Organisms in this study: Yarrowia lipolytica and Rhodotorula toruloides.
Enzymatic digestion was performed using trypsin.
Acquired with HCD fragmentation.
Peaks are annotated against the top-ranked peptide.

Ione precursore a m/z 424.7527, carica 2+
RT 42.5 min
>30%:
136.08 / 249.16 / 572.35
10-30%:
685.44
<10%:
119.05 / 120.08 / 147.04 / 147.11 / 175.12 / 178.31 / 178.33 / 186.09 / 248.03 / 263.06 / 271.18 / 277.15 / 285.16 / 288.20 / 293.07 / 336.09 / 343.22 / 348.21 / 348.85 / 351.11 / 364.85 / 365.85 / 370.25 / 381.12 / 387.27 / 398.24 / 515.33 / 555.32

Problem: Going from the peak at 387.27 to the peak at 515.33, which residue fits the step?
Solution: A gap of 128.06 fits glutamine (Q), residue mass 128.06.

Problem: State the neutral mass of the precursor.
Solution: By the relation M = (m/z − 1.00728) × 2, M is 847.491 Da.

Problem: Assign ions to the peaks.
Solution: 175.12 -> y1, 288.20 -> y2, 387.27 -> y3, 515.33 -> y4, 572.35 -> y5, 685.44 -> y6, 343.22 -> y6^2, 277.15 -> b2, 271.18 -> y2-17, 370.25 -> y3-17, 555.32 -> y5-17, 249.16 -> a2, 186.09 -> internal GQ, 285.16 -> internal GQV, 398.24 -> internal LGQV, 136.08 -> imm(Y)

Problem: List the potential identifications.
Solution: YLGQVLR
Posterior probability: 0.99